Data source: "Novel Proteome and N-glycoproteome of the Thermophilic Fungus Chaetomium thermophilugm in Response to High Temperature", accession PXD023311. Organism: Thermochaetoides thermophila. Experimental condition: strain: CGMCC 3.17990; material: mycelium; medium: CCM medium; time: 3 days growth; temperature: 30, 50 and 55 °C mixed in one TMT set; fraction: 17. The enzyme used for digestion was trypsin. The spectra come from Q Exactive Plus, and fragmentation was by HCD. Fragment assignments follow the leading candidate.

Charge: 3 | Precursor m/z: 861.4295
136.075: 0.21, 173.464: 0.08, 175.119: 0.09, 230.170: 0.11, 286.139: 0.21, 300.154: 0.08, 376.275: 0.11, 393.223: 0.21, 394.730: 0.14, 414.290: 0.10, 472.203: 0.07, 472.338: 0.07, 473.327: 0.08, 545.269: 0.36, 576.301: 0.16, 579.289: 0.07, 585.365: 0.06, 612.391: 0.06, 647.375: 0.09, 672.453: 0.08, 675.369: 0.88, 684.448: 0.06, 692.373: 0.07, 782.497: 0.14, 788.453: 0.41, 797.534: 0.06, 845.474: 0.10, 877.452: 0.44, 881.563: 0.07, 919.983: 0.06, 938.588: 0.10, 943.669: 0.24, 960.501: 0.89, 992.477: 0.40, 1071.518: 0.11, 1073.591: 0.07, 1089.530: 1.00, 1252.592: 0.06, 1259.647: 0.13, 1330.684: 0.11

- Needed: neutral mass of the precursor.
  Taking the proton mass 1.00728 off the m/z and then multiplying by 3 gives 2581.267 Da.

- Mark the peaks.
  {"y1": 175.119, "y3": 393.223, "y5": 579.289, "y6": 692.373, "y8": 877.452, "y9": 992.477, "y10": 1089.530, "y10++": 545.269, "y11": 1252.592, "b4": 576.301, "b5": 675.369, "b6": 788.453, "b7": 845.474, "b8": 960.501, "b9": 1073.591, "b11": 1259.647, "b12": 1330.684, "y10-H2O": 1071.518, "a5": 647.375, "internal IGD": 286.139, "internal DLA": 300.154, "Imm-Y": 136.075, "tag ion": 230.170}

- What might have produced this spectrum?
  {"[+229.1629]-ASMGVIGDLADAYPN[+0.9840]GQLADAFR": "very high, 99%"}

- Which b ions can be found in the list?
  b4, b5, b6, b7, b8, b9, b11 and b12.

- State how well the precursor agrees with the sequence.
  Theory gives m/z 861.4301; the error is then -0.7 ppm.

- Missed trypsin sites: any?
  None were missed.